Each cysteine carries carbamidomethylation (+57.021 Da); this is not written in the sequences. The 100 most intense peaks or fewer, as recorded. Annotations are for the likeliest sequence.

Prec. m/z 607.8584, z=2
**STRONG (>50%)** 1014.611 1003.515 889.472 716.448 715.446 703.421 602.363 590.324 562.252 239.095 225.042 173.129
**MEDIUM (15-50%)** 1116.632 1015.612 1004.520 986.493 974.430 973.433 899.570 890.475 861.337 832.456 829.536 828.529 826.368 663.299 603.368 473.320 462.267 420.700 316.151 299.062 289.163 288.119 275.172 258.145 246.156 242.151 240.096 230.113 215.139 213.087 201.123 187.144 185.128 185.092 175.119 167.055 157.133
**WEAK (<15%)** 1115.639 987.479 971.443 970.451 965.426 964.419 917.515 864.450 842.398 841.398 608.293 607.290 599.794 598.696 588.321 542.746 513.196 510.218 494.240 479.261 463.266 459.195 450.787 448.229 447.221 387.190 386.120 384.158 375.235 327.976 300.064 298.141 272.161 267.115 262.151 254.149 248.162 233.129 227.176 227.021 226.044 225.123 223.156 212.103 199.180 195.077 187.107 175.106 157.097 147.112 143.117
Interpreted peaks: 147.112: y1 +K, 602.363: y5, 715.446: y6 +I, 828.529: y7 +I, 899.570: y8 +A, 1014.611: y9 +D, 201.123: b2 +SL, 316.151: b3 +D, 387.190: b4 +A, 298.141: b3-H2O, 173.129: a2, 603.368: y5 isotope, 716.448: y6 isotope, 829.536: y7 isotope, 1015.612: y9 isotope
Best match: SLDAIIADIRK (very strong, 99%)
Modified residues: none | Molecular formula: C53H95N15O17 | Explained intensity: 24% | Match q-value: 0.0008 | Source protein: CusA/CzcA family heavy metal efflux RND transporter (B9G79_08060, A0A1Z3N7U2) | Neutral mass: 1213.702 Da | Order not shown by the fragments: S1-L2, A7-R10

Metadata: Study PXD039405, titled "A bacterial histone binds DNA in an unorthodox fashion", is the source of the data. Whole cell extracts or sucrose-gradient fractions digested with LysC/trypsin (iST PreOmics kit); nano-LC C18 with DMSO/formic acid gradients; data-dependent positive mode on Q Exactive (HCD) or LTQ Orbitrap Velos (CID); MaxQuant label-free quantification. Cleavage enzyme: trypsin. These are HCD spectra.